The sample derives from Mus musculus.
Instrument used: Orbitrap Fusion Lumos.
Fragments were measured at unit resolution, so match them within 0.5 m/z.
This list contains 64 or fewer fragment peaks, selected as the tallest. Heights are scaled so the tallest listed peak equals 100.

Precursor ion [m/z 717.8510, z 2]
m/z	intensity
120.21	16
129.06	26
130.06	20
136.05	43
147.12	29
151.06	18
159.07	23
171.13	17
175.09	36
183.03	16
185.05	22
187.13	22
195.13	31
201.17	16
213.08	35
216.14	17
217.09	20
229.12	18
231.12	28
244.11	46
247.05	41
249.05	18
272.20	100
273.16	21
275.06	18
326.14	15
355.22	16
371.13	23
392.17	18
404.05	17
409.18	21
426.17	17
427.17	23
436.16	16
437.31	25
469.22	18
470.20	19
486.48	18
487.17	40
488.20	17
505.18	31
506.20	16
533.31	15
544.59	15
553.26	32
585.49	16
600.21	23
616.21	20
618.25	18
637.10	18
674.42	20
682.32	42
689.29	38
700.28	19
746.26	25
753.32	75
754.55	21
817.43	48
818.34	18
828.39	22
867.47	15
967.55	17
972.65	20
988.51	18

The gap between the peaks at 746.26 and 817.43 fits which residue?
Between the peaks lies a gap of 71.17, matching alanine (A), for which the residue mass is 71.04.

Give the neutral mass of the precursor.
1433.687 Da, the result of (m/z minus 1.00728) times 2.

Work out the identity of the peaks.
y1 175.09
y2 272.20
y3 371.13
y4 470.20
y6 746.26
y7 817.43
y7++ 409.18
b2 275.06
b3 404.05
b4 505.18
b5 618.25
b6 689.29
b4-H2O 487.17
b5-H2O 600.21
a2 247.05
imm. Y 136.05

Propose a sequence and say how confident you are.
[-17.0265]-QYETLAEM[+15.9949]VVPR
Estimated confidence: 0.99

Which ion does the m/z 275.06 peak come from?
For m/z 275.06, the assignment is b2: the first 2 residues (QY), charge 1+.

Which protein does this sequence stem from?
V-type proton ATPase subunit C 1 (Atp6v1c1, Q9Z1G3), residues 200 to 211.

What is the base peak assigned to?
What appears at m/z 272.20 is y2, namely the last 2 residues (PR), charge 1+.